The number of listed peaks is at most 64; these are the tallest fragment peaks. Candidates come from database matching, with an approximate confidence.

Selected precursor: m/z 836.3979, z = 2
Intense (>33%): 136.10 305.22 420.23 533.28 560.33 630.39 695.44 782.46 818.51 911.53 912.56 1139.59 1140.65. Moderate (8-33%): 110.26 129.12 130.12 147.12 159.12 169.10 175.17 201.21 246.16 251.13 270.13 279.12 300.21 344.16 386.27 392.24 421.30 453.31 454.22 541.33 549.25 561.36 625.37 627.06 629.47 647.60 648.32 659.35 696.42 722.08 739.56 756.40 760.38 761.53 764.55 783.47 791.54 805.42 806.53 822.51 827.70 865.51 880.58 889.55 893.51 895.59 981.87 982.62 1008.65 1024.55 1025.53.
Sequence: (fo)-LYDLDIESPGHEQK [good]
PTMs: formylation on the N-terminus
Molecular formula: C73H110N18O27
Error: +1.5 ppm
Intensity explained: 55%
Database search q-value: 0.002
Ions assigned: Imm-H at 110.26, y1-H2O at 129.12, Imm-Y at 136.10, y1 at 147.12, b2 at 305.22, y3-H2O at 386.27, a3 at 392.24, b3 at 420.23, b3 13C at 421.30, b4 at 533.28, y4 at 541.33, y11^2+ at 627.06, b5-H2O at 630.39, b5 at 648.32, y6 at 695.44, y6 13C at 696.42, y7 at 782.46, y7 13C at 783.47, precursor-H2O^2+ at 827.70, y8 at 911.53, y8 13C at 912.56, y9 at 1024.55, y9 13C at 1025.53, y10 at 1139.59, y10 13C at 1140.65

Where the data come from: Peptides were generated by digestion with trypsin. Instrument = Orbitrap Fusion; fragmentation = HCD. The fragment scans are low resolution (about ±0.5 m/z).